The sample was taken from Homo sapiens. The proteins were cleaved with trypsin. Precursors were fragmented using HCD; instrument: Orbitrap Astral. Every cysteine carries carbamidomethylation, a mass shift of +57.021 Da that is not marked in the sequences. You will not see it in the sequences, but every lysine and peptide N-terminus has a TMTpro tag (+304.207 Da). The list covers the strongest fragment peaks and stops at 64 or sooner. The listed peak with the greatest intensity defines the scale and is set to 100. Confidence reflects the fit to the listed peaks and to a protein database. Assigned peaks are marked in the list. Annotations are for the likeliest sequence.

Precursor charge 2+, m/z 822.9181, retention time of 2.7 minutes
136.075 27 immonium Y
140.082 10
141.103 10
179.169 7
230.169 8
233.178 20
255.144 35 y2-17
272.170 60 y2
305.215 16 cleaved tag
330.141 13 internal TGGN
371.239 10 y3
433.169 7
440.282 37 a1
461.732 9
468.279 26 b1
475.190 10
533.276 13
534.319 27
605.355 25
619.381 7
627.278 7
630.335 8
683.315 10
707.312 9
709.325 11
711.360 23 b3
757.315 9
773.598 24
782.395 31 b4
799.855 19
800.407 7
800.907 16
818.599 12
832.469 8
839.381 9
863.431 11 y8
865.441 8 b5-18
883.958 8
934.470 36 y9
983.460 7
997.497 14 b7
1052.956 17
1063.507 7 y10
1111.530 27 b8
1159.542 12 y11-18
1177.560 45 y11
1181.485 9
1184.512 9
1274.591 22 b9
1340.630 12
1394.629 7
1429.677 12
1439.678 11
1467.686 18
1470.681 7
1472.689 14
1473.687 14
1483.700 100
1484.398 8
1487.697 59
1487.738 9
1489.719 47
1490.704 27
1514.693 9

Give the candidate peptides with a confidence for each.
#1 YNEATGGNYVPR [almost certain]